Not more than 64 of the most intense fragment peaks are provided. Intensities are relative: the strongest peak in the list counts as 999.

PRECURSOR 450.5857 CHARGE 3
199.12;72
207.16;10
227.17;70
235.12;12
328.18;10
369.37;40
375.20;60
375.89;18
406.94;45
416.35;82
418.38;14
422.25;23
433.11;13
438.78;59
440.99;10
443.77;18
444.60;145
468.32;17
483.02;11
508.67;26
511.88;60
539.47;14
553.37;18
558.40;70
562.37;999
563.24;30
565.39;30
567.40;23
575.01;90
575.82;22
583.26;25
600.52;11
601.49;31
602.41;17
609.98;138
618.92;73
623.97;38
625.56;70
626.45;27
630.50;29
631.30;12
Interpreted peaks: 416.35 y3 | 511.88 y9 2+ | 562.37 y10 2+ | 618.92 y11 2+ | 227.17 b2 | 601.49 b6 | 609.98 y11-H2O 2+ | 444.60 p-H2O 3+
Best hit: ILTSADFADKIR
Probability correct: 99%
Theoretical neutral mass: 1348.7351 Da
Precursor mass error: +0.2 ppm
Explained intensity: 62%
Backbone bonds with an ion: 5 of 11
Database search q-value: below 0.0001

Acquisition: Taxonomy: Magallana gigas. Sample details: material: gill mitochondria; extract: phosphoprotein-enriched mitochondrial proteins. Cleaved with trypsin. MS2 resolution: low (0.5 m/z tolerance).